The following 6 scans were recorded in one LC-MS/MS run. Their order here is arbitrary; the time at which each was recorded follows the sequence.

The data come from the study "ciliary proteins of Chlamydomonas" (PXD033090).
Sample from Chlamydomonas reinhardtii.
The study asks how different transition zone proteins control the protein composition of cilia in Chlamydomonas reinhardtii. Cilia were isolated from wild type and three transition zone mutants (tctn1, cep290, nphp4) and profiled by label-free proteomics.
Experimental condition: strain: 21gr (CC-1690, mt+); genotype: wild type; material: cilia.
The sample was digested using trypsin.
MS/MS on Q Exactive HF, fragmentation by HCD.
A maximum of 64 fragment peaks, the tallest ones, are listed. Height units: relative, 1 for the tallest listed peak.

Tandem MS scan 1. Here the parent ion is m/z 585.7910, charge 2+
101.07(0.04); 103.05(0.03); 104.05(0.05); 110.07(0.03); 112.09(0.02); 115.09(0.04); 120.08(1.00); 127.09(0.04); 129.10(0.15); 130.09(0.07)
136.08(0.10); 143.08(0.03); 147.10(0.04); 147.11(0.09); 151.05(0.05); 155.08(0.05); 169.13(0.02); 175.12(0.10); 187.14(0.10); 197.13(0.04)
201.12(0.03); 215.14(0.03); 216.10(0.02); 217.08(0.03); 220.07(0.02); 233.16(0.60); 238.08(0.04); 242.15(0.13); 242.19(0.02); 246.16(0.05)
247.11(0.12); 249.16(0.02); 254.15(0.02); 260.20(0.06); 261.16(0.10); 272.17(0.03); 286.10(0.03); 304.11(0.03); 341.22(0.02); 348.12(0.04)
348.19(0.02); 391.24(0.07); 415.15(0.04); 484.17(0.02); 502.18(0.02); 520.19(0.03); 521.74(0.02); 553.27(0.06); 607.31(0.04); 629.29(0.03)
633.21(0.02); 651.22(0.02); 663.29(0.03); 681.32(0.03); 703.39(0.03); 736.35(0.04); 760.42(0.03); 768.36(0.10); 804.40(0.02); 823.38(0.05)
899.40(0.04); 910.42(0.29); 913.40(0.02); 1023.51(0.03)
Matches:
1) FLSSESEMLK: 99%
Peaks accounted for: 147.11 y1, 260.20 y2, 391.24 y3, 607.31 y5, 736.35 y6, 823.38 y7, 910.42 y8, 1023.51 y9, 261.16 b2, 348.19 b3, 129.10 y1-H2O, 130.09 y1-NH3, 242.19 y2-H2O, 233.16 a2, 201.12 internal-LS, 217.08 internal-SE, 286.10 internal-SSE-H2O, 304.11 internal-SSE, 348.12 internal-SEM, 104.05 imm(M), 120.08 imm(F)
RT: 64.4 min

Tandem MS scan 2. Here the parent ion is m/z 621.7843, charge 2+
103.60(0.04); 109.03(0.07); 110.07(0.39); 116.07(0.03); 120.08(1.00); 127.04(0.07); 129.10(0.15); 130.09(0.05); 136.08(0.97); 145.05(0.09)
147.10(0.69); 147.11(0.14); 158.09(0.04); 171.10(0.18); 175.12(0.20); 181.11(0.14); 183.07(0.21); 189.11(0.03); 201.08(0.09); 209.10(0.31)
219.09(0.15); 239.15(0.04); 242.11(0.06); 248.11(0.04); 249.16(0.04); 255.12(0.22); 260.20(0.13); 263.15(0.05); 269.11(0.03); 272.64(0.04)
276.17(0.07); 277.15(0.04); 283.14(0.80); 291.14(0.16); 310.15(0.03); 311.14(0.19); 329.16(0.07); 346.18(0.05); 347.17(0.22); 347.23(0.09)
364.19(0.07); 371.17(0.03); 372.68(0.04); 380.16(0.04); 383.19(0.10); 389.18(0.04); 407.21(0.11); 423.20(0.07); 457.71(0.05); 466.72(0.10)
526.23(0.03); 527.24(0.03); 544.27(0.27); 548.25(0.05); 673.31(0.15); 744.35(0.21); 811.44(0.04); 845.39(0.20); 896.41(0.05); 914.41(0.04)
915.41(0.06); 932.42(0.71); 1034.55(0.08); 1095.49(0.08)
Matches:
1) FYSTAEHMTR: 99%
Peaks accounted for: 175.12 y1, 276.17 y2, 407.21 y3, 544.27 y4, 673.31 y5, 744.35 y6, 372.68 y6²⁺, 845.39 y7, 932.42 y8, 466.72 y8²⁺, 1095.49 y9, 548.25 y9²⁺, 311.14 b2, 158.09 y1-NH3, 527.24 y4-NH3, 914.41 y8-H2O, 915.41 y8-NH3, 457.71 y8-H2O²⁺, 380.16 b3-H2O, 283.14 a2, 269.11 internal-HM, 110.07 imm(H), 120.08 imm(F), 136.08 imm(Y)
RT: 12.6 min

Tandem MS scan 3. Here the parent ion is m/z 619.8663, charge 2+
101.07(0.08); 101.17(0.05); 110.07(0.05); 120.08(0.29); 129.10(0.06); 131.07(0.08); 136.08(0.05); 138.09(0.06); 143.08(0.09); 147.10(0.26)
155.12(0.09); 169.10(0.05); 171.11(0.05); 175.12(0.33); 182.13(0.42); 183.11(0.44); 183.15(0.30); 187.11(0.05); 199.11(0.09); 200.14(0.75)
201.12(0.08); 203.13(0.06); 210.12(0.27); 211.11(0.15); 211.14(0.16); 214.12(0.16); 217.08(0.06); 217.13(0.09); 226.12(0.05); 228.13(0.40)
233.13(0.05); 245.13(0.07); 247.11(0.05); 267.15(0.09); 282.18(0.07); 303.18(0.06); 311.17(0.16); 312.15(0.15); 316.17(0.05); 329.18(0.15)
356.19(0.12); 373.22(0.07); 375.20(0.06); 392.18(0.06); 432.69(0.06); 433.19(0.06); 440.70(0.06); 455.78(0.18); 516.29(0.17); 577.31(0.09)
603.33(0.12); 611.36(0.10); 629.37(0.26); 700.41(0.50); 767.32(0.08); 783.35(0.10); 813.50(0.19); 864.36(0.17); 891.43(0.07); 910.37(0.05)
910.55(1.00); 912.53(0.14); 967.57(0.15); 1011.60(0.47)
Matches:
1) QVTPLALNVQR: 99%
Peaks accounted for: 175.12 y1, 303.18 y2, 516.29 y4, 629.37 y5, 700.41 y6, 813.50 y7, 910.55 y8, 455.78 y8²⁺, 1011.60 y9, 228.13 b2, 329.18 b3, 210.12 b2-H2O, 211.11 b2-NH3, 311.17 b3-H2O, 312.15 b3-NH3, 101.07 a1, 200.14 a2, 171.11 internal-TP-CO, 183.11 internal-VT-H2O, 183.15 internal-PL-CO, 199.11 internal-TP, 201.12 internal-VT, 211.14 internal-PL, 214.12 internal-NV, 282.18 internal-PLA
RT: 77.4 min

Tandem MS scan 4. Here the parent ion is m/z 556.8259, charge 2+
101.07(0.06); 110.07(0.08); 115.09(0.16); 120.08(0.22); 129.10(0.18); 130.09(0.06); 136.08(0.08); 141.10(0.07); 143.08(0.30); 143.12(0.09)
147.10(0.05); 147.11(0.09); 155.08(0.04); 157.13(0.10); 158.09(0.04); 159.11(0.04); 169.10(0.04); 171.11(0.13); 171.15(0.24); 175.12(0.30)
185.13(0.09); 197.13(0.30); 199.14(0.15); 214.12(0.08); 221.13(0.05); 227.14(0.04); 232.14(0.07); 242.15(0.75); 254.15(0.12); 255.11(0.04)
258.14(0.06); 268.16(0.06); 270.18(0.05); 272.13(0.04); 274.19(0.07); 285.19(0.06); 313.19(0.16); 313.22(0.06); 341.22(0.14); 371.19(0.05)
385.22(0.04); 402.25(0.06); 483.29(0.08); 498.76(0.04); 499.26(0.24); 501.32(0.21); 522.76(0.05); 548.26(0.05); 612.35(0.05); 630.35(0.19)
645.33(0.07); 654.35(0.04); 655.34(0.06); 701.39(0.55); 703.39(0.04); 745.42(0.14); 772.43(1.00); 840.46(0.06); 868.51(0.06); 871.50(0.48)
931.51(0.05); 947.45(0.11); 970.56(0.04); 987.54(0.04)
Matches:
1) AAVVAAEVQVR: 99%
Peaks accounted for: 175.12 y1, 274.19 y2, 402.25 y3, 501.32 y4, 630.35 y5, 701.39 y6, 772.43 y7, 871.50 y8, 143.08 b2, 242.15 b3, 341.22 b4, 158.09 y1-NH3, 385.22 y3-NH3, 612.35 y5-H2O, 115.09 a2, 313.22 a4, 143.12 internal-AV-CO, 171.11 internal-AV, 171.15 internal-VV-CO, 199.14 internal-VV, 270.18 internal-AVV, 371.19 internal-VAAE, 101.07 imm(Q)
RT: 42.5 min

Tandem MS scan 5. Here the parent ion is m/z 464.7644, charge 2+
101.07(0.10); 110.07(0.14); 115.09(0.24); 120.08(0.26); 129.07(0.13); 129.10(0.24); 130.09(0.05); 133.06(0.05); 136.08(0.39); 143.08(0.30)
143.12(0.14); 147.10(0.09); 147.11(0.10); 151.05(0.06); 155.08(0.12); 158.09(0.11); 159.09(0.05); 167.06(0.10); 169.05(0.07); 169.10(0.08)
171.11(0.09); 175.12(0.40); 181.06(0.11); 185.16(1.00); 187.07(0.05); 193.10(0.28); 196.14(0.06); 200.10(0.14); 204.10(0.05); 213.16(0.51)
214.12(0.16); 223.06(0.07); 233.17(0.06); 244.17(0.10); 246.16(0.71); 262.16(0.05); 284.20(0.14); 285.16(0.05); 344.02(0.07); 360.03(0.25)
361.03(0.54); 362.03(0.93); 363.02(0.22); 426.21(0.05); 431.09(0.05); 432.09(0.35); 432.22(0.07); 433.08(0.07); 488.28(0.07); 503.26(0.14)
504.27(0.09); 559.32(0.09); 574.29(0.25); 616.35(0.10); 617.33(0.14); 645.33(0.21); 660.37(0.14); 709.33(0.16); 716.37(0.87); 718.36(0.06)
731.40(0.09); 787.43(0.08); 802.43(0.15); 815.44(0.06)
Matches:
1) LVAAAAADAR: 99%
Peaks accounted for: 175.12 y1, 246.16 y2, 432.22 y4, 503.26 y5, 574.29 y6, 645.33 y7, 716.37 y8, 815.44 y9, 213.16 b2, 284.20 b3, 158.09 y1-NH3, 185.16 a2, 214.12 internal-AAA, 285.16 internal-AAAA
RT: 11.5 min

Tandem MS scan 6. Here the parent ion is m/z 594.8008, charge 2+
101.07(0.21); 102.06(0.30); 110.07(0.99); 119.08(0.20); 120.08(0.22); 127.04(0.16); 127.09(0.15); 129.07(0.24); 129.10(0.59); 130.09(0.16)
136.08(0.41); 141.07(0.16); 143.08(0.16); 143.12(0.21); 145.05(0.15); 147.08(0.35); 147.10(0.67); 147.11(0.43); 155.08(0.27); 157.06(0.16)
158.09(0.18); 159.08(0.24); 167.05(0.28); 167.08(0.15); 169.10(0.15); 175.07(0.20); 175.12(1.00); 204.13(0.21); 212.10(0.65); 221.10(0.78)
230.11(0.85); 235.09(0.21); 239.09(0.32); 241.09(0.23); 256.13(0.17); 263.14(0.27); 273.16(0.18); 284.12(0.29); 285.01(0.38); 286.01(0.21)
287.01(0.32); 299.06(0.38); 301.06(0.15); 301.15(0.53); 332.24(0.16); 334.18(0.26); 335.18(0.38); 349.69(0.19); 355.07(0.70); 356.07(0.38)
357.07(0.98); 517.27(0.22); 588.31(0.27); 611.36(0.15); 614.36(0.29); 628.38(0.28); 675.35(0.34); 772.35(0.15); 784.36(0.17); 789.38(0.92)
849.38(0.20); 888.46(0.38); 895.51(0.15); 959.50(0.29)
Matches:
1) ASAAVNSAAAAER: 99%
Peaks accounted for: 175.12 y1, 517.27 y5, 588.31 y6, 675.35 y7, 789.38 y8, 888.46 y9, 959.50 y10, 159.08 b2, 230.11 b3, 301.15 b4, 158.09 y1-NH3, 772.35 y8-NH3, 141.07 b2-H2O, 212.10 b3-H2O, 273.16 a4, 102.06 imm(E)
RT: 8.2 min